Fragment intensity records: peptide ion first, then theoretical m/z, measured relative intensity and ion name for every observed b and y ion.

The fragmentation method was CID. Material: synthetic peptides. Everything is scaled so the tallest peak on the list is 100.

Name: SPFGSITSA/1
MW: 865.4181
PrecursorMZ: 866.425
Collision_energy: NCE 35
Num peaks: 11
278.135 2 y3
332.160 10 b3
389.182 21 b4
391.219 4 y4
476.214 22 b5
535.272 6 y6
589.298 100 b6
682.341 27 y7
690.346 86 b7
777.378 79 b8
779.393 10 y8

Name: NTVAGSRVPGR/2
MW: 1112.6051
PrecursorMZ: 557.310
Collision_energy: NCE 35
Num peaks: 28
175.119 33 y1
216.098 46 b2
232.140 3 y2
292.685 5 y5++
315.166 32 b3
329.193 100 y3
336.201 5 y6++
343.683 3 b7++
364.712 15 y7++
386.203 15 b4
393.217 1 b8++
400.230 23 y8++
428.262 64 y4
441.743 13 b9++
443.225 3 b5
449.764 42 y9++
470.254 3 b10++
500.288 55 y10++
584.363 4 y5
671.395 9 y6
686.358 66 b7
728.416 25 y7
785.426 73 b8
799.453 32 y8
882.479 26 b9
898.522 9 y9
939.501 79 b10
999.569 1 y10

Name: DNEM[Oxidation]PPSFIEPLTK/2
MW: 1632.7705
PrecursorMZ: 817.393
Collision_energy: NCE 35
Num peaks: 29
230.077 1 b2
248.160 1 y2
359.120 4 b3
361.245 1 y3
424.250 1 y7++
458.297 16 y4
506.155 25 b4
516.292 1 y9++
564.819 7 y10++
587.340 9 y5
603.208 2 b5
638.336 11 y11++
700.261 6 b6
700.424 6 y6
702.858 6 y12++
759.879 2 y13++
787.293 3 b7
847.492 4 y7
934.361 4 b8
934.524 4 y8
1031.577 7 y9
1047.445 8 b9
1128.630 100 y10
1176.488 12 b10
1273.541 1 b11
1275.665 5 y11
1386.625 1 b12
1404.708 1 y12
1487.672 1 b13

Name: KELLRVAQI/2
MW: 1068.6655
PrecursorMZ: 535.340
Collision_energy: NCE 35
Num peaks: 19
258.145 7 b2
260.160 7 y2
320.711 1 b5++
331.198 3 y3
370.245 1 b6++
371.229 7 b3
405.763 6 b7++
406.771 1 y7++
430.266 3 y4
469.793 97 b8++
484.313 6 b4
586.367 20 y5
640.414 12 b5
699.451 29 y6
739.482 12 b6
810.520 32 b7
812.535 81 y7
938.578 5 b8
941.578 100 y8

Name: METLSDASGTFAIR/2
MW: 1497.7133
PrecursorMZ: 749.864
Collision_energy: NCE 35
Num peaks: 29
261.090 9 b2
288.203 9 y2
359.240 14 y3
362.138 15 b3
376.208 1 y7++
469.241 1 y9++
475.222 10 b4
506.309 28 y4
512.757 2 y10++
562.254 7 b5
569.299 2 y11++
607.356 15 y5
619.822 19 y12++
664.378 69 y6
677.281 16 b6
684.344 7 y13++
751.410 1 y7
822.447 41 y8
835.350 26 b8
892.372 4 b9
937.474 50 y9
993.419 17 b10
1024.506 100 y10
1137.590 23 y11
1140.488 6 b11
1211.525 9 b12
1238.638 26 y12
1324.609 16 b13
1367.680 1 y13